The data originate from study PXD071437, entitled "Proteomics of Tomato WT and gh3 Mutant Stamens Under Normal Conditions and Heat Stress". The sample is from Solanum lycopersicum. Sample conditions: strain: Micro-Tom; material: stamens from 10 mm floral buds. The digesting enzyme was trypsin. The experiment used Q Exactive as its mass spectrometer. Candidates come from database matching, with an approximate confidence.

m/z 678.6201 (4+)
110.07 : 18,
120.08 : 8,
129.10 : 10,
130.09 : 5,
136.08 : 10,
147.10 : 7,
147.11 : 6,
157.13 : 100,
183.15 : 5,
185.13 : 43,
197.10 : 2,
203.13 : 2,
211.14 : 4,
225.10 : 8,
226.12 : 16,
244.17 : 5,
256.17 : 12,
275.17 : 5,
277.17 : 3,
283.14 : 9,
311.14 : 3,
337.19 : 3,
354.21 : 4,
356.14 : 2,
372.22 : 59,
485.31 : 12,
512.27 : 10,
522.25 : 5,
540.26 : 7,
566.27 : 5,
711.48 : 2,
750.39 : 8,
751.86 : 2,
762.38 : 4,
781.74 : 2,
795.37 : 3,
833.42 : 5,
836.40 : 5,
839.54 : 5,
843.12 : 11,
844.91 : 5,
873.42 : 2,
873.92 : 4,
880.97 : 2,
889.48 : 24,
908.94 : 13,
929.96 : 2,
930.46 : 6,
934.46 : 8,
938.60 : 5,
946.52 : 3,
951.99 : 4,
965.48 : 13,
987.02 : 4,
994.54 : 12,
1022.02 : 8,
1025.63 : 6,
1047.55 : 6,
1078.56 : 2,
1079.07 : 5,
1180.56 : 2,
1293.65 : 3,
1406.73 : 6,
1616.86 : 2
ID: AIAIMSHPIPNTSESHSVQIILPQK - 0.99
Mods: none
Formula: C120H199N33O36S
Mass error: +1.4 ppm
Observed mass: 2710.451 Da
Order not shown by the fragments: A1-I2, M5-H7, P8-I9, P10-H16
Annotated peaks: 110.07 is immonium H; 129.10 is y1-H2O; 130.09 is y1-NH3; 147.11 is y1; 157.13 is a2; 183.15 is int(PI-CO); 185.13 is b2; 197.10 is int(SH-CO); 211.14 is int(PI); 225.10 is int(SH); 226.12 is int(PQ); 256.17 is b3; 275.17 is y2; 354.21 is y3-H2O; 356.14 is int(MSH); 372.22 is y3; 485.31 is y4; 711.48 is y6; 781.74 is y21^3; 839.54 is y7; 843.12 is y23^3; 880.97 is y16-NH3^2; 889.48 is y16^2; 938.60 is y8; 994.54 is y18^2; 1025.63 is y9
Likely co-fragmented peptide: YFITAFDAGQPK (2+), giving 244.17 is y2; 311.14 is b2; 762.38 is y7; 833.42 is y8; 934.46 is y9; 1047.55 is y10